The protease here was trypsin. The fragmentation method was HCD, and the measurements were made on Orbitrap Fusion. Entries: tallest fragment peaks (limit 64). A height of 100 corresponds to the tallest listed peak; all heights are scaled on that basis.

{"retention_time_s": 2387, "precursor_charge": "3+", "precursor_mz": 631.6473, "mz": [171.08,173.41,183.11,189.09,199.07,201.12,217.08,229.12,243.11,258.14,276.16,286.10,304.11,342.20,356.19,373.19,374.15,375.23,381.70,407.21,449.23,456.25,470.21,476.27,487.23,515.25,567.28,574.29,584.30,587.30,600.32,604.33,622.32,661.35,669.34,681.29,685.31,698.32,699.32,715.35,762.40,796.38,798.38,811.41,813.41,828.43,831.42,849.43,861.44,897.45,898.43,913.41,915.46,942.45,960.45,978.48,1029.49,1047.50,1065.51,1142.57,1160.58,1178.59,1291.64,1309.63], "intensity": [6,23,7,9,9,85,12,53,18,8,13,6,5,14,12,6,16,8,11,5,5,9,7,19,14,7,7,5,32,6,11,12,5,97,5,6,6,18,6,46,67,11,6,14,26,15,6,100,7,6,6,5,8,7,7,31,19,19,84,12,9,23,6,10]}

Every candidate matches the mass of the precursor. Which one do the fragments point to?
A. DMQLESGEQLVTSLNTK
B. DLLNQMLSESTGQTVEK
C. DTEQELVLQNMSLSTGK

Candidate B. Matched ions (b and y): 0 for A, 19 for B and 1 for C.

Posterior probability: 0.99
Peak annotations: 171.08 -> internal-ST-H2O; 189.09 -> internal-ST; 199.07 -> internal-SE-H2O; 201.12 -> a2+; 217.08 -> internal-SE; 229.12 -> b2+; 243.11 -> internal-NQ; 258.14 -> y2-H2O+; 276.16 -> y2+; 286.10 -> internal-SES-H2O; 304.11 -> internal-SES; 342.20 -> b3+; 356.19 -> internal-LNQ; 373.19 -> y7-NH3++; 374.15 -> internal-NQM; 375.23 -> y3+; 381.70 -> y7++; 456.25 -> b4+; 476.27 -> y4+; 487.23 -> internal-LNQM; 567.28 -> b5-NH3+; 584.30 -> b5+; 587.30 -> y5-NH3+; 604.33 -> y5+; 661.35 -> y6+; 698.32 -> b6-NH3+; 715.35 -> b6+; 762.40 -> y7+; 811.41 -> b7-NH3+; 828.43 -> b7+; 831.42 -> y8-H2O+; 849.43 -> y8+; 897.45 -> b8-H2O+; 898.43 -> b8-NH3+; 915.46 -> b8+; 978.48 -> y9+; 1047.50 -> y10-H2O+; 1065.51 -> y10+; 1160.58 -> y11-H2O+; 1178.59 -> y11+; 1309.63 -> y12+